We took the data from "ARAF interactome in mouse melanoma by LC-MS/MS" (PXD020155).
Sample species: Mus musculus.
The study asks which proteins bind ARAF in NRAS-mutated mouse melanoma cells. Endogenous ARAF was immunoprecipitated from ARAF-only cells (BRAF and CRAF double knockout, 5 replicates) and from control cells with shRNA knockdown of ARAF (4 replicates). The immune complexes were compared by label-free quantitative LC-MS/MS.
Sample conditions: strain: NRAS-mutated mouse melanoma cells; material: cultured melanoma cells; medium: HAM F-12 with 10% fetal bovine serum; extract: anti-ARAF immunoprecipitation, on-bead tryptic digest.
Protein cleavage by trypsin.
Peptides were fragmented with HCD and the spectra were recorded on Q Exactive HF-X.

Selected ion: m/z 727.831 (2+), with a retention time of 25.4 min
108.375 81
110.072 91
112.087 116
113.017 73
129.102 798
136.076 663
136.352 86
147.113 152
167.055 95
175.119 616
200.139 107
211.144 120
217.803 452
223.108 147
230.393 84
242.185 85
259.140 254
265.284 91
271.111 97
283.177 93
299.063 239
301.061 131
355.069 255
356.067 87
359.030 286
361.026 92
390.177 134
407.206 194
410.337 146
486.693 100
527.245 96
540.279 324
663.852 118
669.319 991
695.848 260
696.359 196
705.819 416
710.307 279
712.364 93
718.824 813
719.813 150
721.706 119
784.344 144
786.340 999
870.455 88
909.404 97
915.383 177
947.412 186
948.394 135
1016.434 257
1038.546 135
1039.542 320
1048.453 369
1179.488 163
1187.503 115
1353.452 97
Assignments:
b6: 786.340
y5: 669.319
p-H2O++: 718.824
immonium Y: 136.076
y1: 175.119
y8: 1048.453
y4: 540.279
b8: 1016.434
y2-NH3: 259.140
b3: 407.206
y7: 947.412
b7: 915.383
b9: 1179.488
a2: 223.108
y6: 784.344
b3-NH3: 390.177
immonium R-NH3: 112.087
Proposed sequence: YSRTYDETYTR
Est. probability: 99%
Mods: none
Molecular formula: C63H91N17O23
Theoretical neutral mass: 1453.6474 Da
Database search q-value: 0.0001
Protein: Protein phosphatase 1 regulatory subunit 12A (Ppp1r12a, Q9DBR7)
Location: 756-766
Protein's organism: Mus musculus
Observed mass: 1453.647 Da